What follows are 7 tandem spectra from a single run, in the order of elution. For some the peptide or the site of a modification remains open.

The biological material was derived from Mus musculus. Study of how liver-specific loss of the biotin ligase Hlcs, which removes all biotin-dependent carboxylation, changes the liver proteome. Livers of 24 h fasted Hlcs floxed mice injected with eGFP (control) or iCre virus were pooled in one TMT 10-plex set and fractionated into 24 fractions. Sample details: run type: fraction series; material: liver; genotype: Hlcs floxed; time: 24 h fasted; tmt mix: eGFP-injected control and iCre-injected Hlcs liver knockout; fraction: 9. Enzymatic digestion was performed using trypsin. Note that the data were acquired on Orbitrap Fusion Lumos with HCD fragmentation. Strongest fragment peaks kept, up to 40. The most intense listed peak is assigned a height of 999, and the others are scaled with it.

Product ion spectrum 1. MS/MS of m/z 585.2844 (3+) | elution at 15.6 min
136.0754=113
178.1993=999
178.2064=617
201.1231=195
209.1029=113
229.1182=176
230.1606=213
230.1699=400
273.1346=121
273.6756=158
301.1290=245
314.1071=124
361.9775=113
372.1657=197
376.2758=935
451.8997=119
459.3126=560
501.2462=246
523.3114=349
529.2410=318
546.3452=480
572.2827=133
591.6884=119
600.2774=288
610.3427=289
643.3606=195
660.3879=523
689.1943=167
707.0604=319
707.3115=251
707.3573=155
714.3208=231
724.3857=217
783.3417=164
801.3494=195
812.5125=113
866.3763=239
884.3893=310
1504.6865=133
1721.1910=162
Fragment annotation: y1 (376.2758), y2 (523.3114), y3 (610.3427), y4 (724.3857), b2 (229.1182), b4 (529.2410), b5 (600.2774), b7 (714.3208), b8 (801.3494), y2-CH4SO (459.3126), y3-CH4SO (546.3452), y4-CH4SO (660.3879), y4-NH3 (707.3573), b8-H2O (783.3417), b9-H2O (884.3893), a2 (201.1231), a4 (501.2462), a5 (572.2827), int(YHA) (372.1657), imm Y (136.0754), tag ion (230.1699)
Peptide matches:
#1 VEYHAGGSTQNSM[Oxidation]K[TMT6plex] - 99%

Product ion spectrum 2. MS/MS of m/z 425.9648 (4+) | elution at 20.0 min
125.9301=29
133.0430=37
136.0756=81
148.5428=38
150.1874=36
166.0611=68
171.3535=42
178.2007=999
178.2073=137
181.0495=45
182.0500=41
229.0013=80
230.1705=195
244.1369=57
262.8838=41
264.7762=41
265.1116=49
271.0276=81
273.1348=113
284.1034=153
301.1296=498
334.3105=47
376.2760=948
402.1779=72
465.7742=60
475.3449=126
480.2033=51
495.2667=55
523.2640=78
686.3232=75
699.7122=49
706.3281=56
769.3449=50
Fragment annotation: y1 (376.2760), y2 (475.3449), b2 (301.1296), b3 (402.1779), b6 (686.3232), a2 (273.1348), imm C(cam) (133.0430), imm Y (136.0756), tag ion (230.1705)
Peptide matches:
#1 YHTINGHNC[Carbamidomethyl]EVK[TMT6plex] - 85%

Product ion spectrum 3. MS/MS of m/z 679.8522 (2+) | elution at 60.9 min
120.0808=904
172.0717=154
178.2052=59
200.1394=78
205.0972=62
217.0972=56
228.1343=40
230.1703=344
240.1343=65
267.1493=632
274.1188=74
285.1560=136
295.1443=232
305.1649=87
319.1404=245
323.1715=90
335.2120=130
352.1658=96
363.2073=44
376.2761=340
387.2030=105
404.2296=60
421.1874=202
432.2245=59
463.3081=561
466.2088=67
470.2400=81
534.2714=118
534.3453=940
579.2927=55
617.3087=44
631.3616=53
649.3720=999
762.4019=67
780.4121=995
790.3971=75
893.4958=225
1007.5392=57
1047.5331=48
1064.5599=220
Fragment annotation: y1 (376.2761), y2 (463.3081), y3 (534.3453), y4 (649.3720), y5 (780.4121), y6 (893.4958), y7 (1007.5392), y8 (1064.5599), b2 (295.1443), b3 (352.1658), b4 (466.2088), b5 (579.2927), y4-H2O (631.3616), y5-H2O (762.4019), y8-NH3 (1047.5331), a2 (267.1493), int(GN) (172.0717), int(NL-CO) (200.1394), int(FG) (205.0972), int(NL) (228.1343), int(GNL) (285.1560), int(FGN) (319.1404), int(FGNL) (432.2245), imm F (120.0808), tag ion (230.1703)
Peptide matches:
#1 FFGNLMDASK[TMT6plex] - 99%

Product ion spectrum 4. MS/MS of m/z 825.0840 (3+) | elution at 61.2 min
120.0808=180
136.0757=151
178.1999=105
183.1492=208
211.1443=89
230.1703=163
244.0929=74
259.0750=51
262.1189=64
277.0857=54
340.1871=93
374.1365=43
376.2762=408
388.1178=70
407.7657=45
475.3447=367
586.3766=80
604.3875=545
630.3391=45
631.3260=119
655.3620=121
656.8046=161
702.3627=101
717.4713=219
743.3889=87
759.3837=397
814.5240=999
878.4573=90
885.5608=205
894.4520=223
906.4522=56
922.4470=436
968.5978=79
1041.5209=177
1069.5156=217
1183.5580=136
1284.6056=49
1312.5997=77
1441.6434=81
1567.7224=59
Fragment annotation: y1 (376.2762), y2 (475.3447), y3 (604.3875), y4 (717.4713), y5 (814.5240), y5++ (407.7657), y6 (885.5608), b6 (743.3889), b7 (906.4522), y3-H2O (586.3766), a7 (878.4573), int(PI-CO) (183.1492), int(PI) (211.1443), int(NE) (244.0929), int(FN) (262.1189), int(PIE) (340.1871), imm F (120.0808), imm Y (136.0757), tag ion (230.1703)
Peptide matches:
#1 [TMT6plex]-AANEAGYFNEEM[Dioxidation]APIEVK[TMT6plex] - 85%

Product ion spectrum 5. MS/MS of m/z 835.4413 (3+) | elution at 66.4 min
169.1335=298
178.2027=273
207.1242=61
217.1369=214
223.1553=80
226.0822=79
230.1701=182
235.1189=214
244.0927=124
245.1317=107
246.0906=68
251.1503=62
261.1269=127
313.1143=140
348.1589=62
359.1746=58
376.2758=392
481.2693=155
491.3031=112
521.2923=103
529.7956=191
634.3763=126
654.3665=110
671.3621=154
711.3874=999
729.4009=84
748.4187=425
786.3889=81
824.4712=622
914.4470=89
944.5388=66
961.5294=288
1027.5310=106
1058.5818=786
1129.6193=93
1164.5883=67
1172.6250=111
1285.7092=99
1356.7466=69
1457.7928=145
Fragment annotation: y18++ (1027.5310), b3 (521.2923), b4 (634.3763), b5 (748.4187), b7 (944.5388), b9 (1129.6193), y6-CH4SO (671.3621), tag ion (230.1701)
Peptide matches:
#1 [TMT6plex]-GYALNPVANFHLQNGAVM[Oxidation]WR as its M+1 isotope - 55%

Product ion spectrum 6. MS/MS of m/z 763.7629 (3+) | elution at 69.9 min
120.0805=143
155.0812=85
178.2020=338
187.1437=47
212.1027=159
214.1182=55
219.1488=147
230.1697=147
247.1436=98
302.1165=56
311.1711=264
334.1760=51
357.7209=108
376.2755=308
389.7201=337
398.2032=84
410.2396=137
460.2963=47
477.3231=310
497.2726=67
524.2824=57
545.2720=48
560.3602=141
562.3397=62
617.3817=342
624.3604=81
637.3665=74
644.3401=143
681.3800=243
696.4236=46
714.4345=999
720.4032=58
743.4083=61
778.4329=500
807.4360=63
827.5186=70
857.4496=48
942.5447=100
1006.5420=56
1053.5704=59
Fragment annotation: y1 (376.2755), y2 (477.3231), y3 (624.3604), y4 (681.3800), y5 (778.4329), y5++ (389.7201), y7 (1006.5420), b2 (247.1436), b3 (334.1760), b5 (545.2720), b6 (644.3401), b7 (743.4083), b8 (857.4496), y2-NH3 (460.2963), y3-CH4SO (560.3602), y4-CH4SO (617.3817), y5-CH4SO (714.4345), y5-CH4SO++ (357.7209), y6-CH4SO (827.5186), y7-CH4SO (942.5447), b10-H2O (1053.5704), a2 (219.1488), int(PG) (155.0812), int(PN) (212.1027), int(NV) (214.1182), int(PGM[Oxidation]) (302.1165), int(PNV) (311.1711), int(SPNV) (398.2032), int(PNVV) (410.2396), int(PNVVN) (524.2824), int(PNVVNL) (637.3665), imm F (120.0805), tag ion (230.1697)
Peptide matches:
#1 VFSPNVVNLTLVDLPGM[Oxidation]TK[TMT6plex] - 99%

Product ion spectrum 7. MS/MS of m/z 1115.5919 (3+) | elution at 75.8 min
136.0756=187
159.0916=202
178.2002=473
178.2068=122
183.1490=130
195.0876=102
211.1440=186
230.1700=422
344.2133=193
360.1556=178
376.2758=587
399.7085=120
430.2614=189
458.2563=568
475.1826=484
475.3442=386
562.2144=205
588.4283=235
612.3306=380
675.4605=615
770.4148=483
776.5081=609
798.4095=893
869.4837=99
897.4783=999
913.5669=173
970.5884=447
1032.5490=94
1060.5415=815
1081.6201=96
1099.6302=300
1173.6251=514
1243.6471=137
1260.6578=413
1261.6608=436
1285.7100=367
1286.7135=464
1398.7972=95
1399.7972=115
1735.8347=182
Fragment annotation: y1 (376.2758), y2 (475.3442), y3 (588.4283), y4 (675.4605), y5 (776.5081), y6 (913.5669), y7 (970.5884), y8 (1099.6302), y9 (1285.7100), y10 (1398.7972), b1 (344.2133), b2 (458.2563), b4 (612.3306), b5 (798.4095), b6 (897.4783), b7 (1060.5415), b8 (1173.6251), b9 (1260.6578), y8-H2O (1081.6201), a2 (430.2614), a5 (770.4148), a6 (869.4837), a7 (1032.5490), int(PL-CO) (183.1490), int(GH) (195.0876), int(PL) (211.1440), int(PFD) (360.1556), int(PFDD) (475.1826), imm Y (136.0756), imm W (159.0916), tag ion (230.1700), b9 13C (1261.6608), y9 13C (1286.7135), y10 13C (1399.7972)
Peptide matches:
#1 [TMT6plex]-NNPGWVYISPFDDPLIWEGHTSLVK[TMT6plex] as its M+2 isotope - 99%